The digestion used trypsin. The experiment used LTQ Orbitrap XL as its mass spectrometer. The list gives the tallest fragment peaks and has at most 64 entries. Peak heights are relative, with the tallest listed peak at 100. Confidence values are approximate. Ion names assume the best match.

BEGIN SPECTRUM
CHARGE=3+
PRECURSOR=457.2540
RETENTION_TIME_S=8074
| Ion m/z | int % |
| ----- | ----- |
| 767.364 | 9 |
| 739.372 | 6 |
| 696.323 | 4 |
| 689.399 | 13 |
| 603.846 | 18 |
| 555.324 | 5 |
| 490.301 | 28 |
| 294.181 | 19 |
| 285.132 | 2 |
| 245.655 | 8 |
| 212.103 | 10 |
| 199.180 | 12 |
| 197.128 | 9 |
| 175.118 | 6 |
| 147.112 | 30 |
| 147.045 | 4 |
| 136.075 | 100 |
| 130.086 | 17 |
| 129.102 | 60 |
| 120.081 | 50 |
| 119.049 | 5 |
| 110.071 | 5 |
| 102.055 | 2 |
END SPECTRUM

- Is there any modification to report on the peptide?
  The answer is no.

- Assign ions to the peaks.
  147.112 -> y1, 294.181 -> y2, 197.128 -> y3^2, 490.301 -> y4, 245.655 -> y4^2, 555.324 -> y9^2, 603.846 -> y10^2, 767.364 -> b6, 129.102 -> y1-18, 130.086 -> y1-17, 739.372 -> a6, 212.103 -> internal PN, 120.081 -> imm(F), 136.075 -> imm(Y)

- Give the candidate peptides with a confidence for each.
  YPNTYKIPVFK - 99%

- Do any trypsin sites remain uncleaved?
  Cleavage did not occur after K6; the total is 1.